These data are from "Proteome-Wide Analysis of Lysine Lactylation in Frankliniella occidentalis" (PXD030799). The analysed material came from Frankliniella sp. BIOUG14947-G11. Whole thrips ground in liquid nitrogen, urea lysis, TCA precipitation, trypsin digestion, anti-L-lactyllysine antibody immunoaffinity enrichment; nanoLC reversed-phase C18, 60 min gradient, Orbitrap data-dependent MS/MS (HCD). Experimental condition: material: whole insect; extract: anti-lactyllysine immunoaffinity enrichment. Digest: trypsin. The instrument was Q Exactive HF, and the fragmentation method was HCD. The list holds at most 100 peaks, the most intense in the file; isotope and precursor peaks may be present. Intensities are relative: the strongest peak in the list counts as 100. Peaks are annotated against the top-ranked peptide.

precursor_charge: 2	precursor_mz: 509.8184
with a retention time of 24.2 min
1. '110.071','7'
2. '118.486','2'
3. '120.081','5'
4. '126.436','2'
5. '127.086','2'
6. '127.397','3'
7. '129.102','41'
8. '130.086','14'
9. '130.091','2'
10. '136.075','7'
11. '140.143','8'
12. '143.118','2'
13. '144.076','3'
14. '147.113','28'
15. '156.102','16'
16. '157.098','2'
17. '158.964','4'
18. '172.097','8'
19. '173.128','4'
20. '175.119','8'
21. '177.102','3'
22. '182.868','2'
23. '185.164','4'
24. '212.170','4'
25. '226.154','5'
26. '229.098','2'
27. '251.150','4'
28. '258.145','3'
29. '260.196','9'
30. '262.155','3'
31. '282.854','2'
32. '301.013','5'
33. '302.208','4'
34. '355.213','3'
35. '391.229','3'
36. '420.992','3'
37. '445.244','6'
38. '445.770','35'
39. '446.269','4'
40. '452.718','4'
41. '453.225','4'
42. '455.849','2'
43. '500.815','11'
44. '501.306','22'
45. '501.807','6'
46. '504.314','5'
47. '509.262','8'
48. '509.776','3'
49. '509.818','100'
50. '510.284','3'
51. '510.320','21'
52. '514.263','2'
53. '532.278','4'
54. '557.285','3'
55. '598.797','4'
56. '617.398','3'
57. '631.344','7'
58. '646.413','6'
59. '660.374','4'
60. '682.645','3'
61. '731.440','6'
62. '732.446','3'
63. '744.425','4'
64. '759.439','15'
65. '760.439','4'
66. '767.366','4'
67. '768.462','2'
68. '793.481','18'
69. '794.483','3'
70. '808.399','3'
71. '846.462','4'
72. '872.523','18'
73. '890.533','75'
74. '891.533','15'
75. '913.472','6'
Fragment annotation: 147.113 y1 +K | 260.196 y2 +L | 646.413 y5 +K[Lactyl]SV | 793.481 y6 +F | 890.533 y7 +P | 445.770 y7++ | 226.154 b2 +KP | 660.374 b5 +FK[Lactyl]S | 759.439 b6 +V | 872.523 b7 +L | 129.102 y1-H2O | 130.086 y1-NH3 | 355.213 b3-H2O | 731.440 a6 | 500.815 parent-H2O++ | 501.306 parent-NH3++ | 509.818 parent++ | 445.244 int. PFK[Lactyl] | 532.278 int. PFK[Lactyl]S | 631.344 int. PFK[Lactyl]SV | 744.425 int. PFK[Lactyl]SVL | 120.081 imm F | 446.269 y7++ iso1 | 501.807 parent-NH3++ iso1 | 510.320 parent++ iso1 | 732.446 a6 iso1 | 760.439 b6 iso1 | 794.483 y6 iso1 | 891.533 y7 iso1
Proposed sequence: KPFK[Lactyl]SVLK, 0.90
Chemical formula: C49H83N11O12; Theoretical neutral mass: 1017.6223 Da; Precursor mass error: -0.0 ppm; Matched intensity: 73%; Bonds covered: 6 of 7; Source protein: alanine transaminase (KUF71_019880, A0AAE1GW47); Neutral mass: 1017.622 Da